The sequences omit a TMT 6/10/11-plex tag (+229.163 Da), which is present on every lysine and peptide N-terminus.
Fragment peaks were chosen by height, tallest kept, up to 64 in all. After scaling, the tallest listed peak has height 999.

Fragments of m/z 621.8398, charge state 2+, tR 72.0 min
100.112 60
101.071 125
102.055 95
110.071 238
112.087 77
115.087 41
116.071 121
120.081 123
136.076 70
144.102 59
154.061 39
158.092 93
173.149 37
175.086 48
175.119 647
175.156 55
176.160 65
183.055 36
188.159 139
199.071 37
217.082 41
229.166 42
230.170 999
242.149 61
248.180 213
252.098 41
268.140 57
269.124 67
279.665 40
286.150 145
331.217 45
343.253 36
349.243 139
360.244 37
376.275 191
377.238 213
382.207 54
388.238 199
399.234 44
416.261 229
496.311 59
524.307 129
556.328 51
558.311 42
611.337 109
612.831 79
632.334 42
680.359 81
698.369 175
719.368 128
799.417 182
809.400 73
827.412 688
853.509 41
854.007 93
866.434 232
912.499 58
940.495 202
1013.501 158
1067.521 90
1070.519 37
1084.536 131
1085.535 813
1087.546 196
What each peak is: 175.119 (y1), 416.261 (y3), 632.334 (y5), 719.368 (y6), 866.434 (y7), 377.238 (b1), 524.307 (b2), 611.337 (b3), 698.369 (b4), 827.412 (b5), 940.495 (b6), 158.092 (y1-NH3), 286.150 (y2-NH3), 399.234 (y3-NH3), 680.359 (b4-H2O), 809.400 (b5-H2O), 349.243 (a1), 496.311 (a2), 799.417 (a5), 912.499 (a6), 612.831 (precursor-H2O²⁺), 199.071 (int. SE-H2O), 217.082 (int. SE), 242.149 (int. LQ), 101.071 (Imm-Q), 102.055 (Imm-E), 112.087 (Imm-R-NH3), 120.081 (Imm-F), 230.170 (whole tag)
Rank 1: FFSSELQR 0.99
Calculated monoisotopic mass: 1241.6607 Da
Mass error: +3.5 ppm
Intensity explained: 59%
Backbone bonds with an ion: 7 of 7
Source protein: Cation transporting ATPase, putative (PF3D7_0727800, Q8IBH9)
Observed mass: 1241.665 Da

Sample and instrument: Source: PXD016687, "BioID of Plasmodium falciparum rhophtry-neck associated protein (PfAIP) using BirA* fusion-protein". Organism: Plasmodium falciparum. Recorded for this sample: material: schizont-infected erythrocytes; genotype: PfAIP-2xFKBP-GFP with mCherry-FRB-BirA* ligase; extract: streptavidin enrichment of biotinylated proteins; method: TMT labelling, nanoLC-MS/MS Q Exactive Plus, positive DDA; mixed samples: rapalog-treated and untreated. Protease used: trypsin.